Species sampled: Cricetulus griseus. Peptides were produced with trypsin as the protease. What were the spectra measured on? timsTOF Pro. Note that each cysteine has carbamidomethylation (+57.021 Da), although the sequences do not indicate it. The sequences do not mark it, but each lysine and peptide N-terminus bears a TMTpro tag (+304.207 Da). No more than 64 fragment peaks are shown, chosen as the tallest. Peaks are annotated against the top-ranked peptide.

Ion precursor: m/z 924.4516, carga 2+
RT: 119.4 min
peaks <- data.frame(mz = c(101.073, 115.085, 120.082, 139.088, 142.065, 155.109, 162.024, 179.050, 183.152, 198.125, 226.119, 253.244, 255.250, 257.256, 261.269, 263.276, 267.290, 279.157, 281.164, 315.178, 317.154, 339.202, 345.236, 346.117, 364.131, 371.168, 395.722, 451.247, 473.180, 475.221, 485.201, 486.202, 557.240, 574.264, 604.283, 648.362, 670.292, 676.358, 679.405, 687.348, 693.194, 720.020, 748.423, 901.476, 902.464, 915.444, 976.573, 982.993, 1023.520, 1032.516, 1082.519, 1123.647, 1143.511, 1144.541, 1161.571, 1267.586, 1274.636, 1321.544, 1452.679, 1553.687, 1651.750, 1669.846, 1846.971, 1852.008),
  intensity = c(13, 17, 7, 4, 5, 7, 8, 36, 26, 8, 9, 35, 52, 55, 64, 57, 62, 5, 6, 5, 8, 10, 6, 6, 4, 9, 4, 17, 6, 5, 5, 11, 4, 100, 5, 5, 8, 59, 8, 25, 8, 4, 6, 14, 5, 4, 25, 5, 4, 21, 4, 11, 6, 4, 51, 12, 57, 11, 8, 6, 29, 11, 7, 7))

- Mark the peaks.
  179.05 (y1+), 339.20 (internal PLQ), 346.12 (y3-H2O+), 364.13 (y3+), 486.20 (internal PQME), 557.24 (y5-NH3+), 574.26 (y5+), 648.36 (a3+), 676.36 (b3+), 687.35 (y6+), 901.48 (b5+), 915.44 (parent-H2O++), 1032.52 (b6+), 1144.54 (b7-NH3+), 1161.57 (b7+), 1274.64 (b8+), 1669.85 (b12+)

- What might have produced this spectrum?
  DQQPQMELPLQGC
ID confidence: 99%

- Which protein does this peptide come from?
  Actin filament-associated protein 1 (Afap1, A0A8C2MWP3), residues 189 to 201.